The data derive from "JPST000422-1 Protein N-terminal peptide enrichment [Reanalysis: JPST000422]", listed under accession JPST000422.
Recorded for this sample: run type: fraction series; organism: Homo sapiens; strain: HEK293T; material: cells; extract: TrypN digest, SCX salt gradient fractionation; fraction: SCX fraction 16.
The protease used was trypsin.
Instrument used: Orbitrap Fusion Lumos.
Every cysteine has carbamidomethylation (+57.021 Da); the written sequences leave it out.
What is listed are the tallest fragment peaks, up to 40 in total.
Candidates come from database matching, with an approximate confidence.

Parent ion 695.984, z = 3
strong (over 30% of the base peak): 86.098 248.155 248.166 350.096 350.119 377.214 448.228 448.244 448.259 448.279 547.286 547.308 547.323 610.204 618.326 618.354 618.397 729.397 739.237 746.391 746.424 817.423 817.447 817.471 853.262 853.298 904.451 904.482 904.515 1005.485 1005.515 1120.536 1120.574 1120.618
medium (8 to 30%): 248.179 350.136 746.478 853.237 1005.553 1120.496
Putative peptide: SDM(ox)MEENIDTSAQAVAETK (0.75); else SDMM(ox)EENIDTSAQAVAETK (0.20)
Annotation for the first candidate:
mz,ion
86.10,imm L/I
248.17,y2
350.10,b3
377.21,y3
448.24,y4
547.31,y5
610.20,b5
618.35,y6
729.40,y7-17
739.24,b6
746.39,y7
817.45,y8
853.26,b7
904.48,y9
1005.52,y10
1120.54,y11